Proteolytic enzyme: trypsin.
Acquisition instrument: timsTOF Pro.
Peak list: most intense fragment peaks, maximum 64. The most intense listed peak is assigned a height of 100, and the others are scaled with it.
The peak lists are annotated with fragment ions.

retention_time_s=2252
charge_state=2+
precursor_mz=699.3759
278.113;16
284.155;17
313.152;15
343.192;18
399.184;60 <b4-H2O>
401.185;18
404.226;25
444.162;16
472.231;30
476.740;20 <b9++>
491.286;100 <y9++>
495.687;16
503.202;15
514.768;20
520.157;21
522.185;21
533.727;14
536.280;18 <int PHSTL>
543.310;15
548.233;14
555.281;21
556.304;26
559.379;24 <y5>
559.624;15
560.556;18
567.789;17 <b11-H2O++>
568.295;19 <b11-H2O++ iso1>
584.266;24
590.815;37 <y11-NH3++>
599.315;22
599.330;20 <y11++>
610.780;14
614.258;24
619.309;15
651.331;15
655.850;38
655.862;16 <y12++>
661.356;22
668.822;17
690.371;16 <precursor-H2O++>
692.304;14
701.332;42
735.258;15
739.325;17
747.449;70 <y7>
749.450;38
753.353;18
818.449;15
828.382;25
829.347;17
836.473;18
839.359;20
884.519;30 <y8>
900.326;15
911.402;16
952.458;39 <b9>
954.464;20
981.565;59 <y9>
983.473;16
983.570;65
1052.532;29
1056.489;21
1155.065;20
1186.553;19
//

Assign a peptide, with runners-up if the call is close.
- SLSEPHSTLVTVK [very high]